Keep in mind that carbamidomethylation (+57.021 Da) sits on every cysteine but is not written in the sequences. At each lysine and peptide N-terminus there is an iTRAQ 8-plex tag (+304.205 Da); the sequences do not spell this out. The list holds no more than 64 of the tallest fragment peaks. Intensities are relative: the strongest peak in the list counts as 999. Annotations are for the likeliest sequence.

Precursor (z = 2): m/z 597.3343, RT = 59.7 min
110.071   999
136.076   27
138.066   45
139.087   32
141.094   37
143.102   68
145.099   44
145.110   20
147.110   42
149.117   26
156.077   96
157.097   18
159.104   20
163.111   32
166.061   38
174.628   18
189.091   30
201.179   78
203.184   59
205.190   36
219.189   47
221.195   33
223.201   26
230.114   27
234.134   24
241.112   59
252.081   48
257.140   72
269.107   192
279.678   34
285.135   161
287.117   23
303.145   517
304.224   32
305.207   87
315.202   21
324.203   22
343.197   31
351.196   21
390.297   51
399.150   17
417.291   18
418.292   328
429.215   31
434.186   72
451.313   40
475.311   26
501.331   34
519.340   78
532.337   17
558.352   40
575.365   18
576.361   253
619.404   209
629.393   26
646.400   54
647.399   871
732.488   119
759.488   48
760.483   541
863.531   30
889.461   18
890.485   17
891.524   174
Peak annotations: 303.145 = y2 +HF | 434.186 = y3 +M | 418.292 = b1 +L | 519.340 = b2 +T | 576.361 = b3 +G | 647.399 = b4 +A | 760.483 = b5 +I | 891.524 = b6 +M | 285.135 = y2-H2O | 501.331 = b2-H2O | 558.352 = b3-H2O | 629.393 = b4-H2O | 390.297 = a1 | 619.404 = a4 | 732.488 = a5 | 863.531 = a6 | 230.114 = TGA internal | 241.112 = MH-CO internal | 269.107 = MH internal | 343.197 = TGAI internal | 110.071 = imm. H
Match: LTGAIMHF, 98%
PTMs: only the fixed ones | Monoisotopic mass: 1192.6581 Da | Matched intensity: 76% | Backbone bonds with an ion: 6 of 7 | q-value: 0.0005 | Neutral mass: 1192.654 Da | Specificity: one end was not made by the enzyme

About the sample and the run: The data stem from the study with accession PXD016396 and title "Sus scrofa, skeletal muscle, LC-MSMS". organism=Sus scrofa domesticus. Peptides were generated by digestion with trypsin. The instrument in this experiment was Orbitrap Fusion; ions were fragmented by HCD.